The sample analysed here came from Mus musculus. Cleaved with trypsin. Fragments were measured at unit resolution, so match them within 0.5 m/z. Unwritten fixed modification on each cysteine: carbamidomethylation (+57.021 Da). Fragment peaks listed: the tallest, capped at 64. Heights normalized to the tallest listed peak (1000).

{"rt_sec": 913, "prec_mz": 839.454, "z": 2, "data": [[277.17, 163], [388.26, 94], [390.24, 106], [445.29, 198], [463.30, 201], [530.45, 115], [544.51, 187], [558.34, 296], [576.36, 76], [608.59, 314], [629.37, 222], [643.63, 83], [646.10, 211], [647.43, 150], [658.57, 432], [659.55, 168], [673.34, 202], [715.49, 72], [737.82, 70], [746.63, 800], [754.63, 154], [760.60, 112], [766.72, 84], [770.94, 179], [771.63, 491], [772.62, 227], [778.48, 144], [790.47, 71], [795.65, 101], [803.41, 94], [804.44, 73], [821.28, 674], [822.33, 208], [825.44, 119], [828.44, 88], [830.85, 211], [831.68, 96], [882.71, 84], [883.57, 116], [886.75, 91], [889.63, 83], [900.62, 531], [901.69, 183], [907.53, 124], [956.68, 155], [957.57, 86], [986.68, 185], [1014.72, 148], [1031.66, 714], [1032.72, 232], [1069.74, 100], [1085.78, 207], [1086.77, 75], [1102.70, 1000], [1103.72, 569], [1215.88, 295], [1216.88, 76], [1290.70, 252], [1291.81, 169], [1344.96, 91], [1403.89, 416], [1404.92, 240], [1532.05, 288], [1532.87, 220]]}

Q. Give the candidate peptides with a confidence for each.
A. SVFEIAMELNRLQK
Probability correct: 99%

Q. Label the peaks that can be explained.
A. 388.26 is y3, 445.29 is b4-18, 463.30 is b4, 544.51 is y4, 558.34 is b5-18, 576.36 is b5, 608.59 is y10^2, 629.37 is b6-18, 646.10 is b11^2, 647.43 is b6, 658.57 is y5, 659.55 is y5 isotope, 746.63 is y12^2, 754.63 is y6-17, 766.72 is b13^2, 771.63 is y6, 772.62 is y6 isotope, 778.48 is b7, 830.85 is precursor-18^2, 883.57 is y7-17, 900.62 is y7, 901.69 is y7 isotope, 907.53 is b8, 1031.66 is y8, 1032.72 is y8 isotope, 1102.70 is y9, 1103.72 is y9 isotope, 1215.88 is y10, 1216.88 is y10 isotope, 1290.70 is b11, 1291.81 is b11 isotope, 1344.96 is y11, 1403.89 is b12, 1404.92 is b12 isotope, 1532.05 is b13, 1532.87 is b13 isotope

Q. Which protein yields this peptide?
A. Lipoamide acyltransferase component of branched-chain alpha-keto acid dehydrogenase complex, mitochondrial (Dbt, P53395), residues 366 to 379.